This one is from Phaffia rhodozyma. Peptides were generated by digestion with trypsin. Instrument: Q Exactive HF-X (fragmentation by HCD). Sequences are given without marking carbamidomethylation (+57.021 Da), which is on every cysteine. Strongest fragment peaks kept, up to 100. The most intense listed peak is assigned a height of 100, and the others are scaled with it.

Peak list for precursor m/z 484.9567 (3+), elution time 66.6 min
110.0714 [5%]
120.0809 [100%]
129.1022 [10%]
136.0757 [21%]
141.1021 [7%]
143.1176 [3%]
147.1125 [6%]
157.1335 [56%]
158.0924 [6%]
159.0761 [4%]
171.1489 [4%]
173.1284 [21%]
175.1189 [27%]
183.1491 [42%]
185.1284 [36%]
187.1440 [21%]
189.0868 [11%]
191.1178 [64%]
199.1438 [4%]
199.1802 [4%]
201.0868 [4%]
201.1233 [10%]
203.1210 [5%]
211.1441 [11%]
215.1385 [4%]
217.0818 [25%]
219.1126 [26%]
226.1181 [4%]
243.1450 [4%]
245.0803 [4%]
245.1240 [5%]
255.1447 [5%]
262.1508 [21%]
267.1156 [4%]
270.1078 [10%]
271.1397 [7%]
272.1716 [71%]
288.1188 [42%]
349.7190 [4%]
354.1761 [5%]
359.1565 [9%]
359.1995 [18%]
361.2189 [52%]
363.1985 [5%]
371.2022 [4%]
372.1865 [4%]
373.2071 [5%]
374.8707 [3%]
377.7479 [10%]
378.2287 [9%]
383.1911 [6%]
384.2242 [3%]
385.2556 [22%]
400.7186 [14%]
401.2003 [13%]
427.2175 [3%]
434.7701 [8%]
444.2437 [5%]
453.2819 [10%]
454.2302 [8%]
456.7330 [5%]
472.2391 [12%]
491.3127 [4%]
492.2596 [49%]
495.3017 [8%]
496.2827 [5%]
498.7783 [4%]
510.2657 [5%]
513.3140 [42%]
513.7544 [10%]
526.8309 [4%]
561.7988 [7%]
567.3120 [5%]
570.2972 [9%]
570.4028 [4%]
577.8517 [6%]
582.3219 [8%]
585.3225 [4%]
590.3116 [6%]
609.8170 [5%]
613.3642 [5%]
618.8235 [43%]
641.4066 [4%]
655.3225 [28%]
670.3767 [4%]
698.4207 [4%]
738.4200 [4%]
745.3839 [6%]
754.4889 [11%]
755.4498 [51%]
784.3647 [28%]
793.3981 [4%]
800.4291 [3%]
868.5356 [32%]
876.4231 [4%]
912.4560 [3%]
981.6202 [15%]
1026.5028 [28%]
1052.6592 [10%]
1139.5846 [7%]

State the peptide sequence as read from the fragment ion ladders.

The precursor sits at m/z 484.9567 with charge 3+, so the neutral mass is 1451.848 Da.

y ions, from the C-terminus, starting at water plus a proton (19.018):
y1 175.1189: +156.1011 = R
y2 272.1716: +97.0527 = P
y3 385.2556: +113.0840 = L/I
y4 513.3140: +128.0584 = Q
y? 755.4498: +242.1358 = a gap that fits E + L/I, or K + N (order open)
y? 868.5356: +113.0858 = L/I
y? 981.6202: +113.0846 = L/I
y? 1052.6592: +71.0390 = A
Beyond the last y ion, up to the whole peptide (MH+): 400.20 = an unresolved gap

Beginning at a proton (1.007), read the b ions from the N-terminus:
b2 185.1284: +184.1211 = a gap that fits A + L/I (order open)
b4 401.2003: +216.0719 = a gap that fits D + T, or E + S (order open)
b5 472.2391: +71.0388 = A
b6 585.3225: +113.0834 = L/I

Together the steps give <gap 184.1211><gap 216.0719>ALL<gap 242.1358>QLPR, with each open stretch written as its mass. L is written for L/I.

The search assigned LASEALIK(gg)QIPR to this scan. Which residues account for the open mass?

LA accounts for the 184.1211 gap (calc. 184.121).
SE accounts for the 216.0719 gap (calc. 216.075).
K(gg) accounts for the 242.1358 gap (calc. 242.138).
Total: 1451.846 Da calculated, 1451.848 Da from the precursor.

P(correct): 99%
Assigned peaks:
157.1335 → a2
158.0924 → y1-NH3
175.1189 → y1
185.1284 → b2
255.1447 → y2-NH3
270.1078 → internal ASE-H2O
272.1716 → y2
288.1188 → internal ASE
359.1565 → internal ASEA
373.2071 → a4
378.2287 → y5++
383.1911 → b4-H2O
385.2556 → y3
401.2003 → b4
434.7701 → y6++
444.2437 → a5
454.2302 → b5-H2O
472.2391 → b5
491.3127 → y7++
495.3017 → y4-H2O
496.2827 → y4-NH3
513.3140 → y4
526.8309 → y8++
567.3120 → b6-H2O
585.3225 → b6
738.4200 → y5-NH3
755.4498 → y5
868.5356 → y6
981.6202 → y7
1052.6592 → y8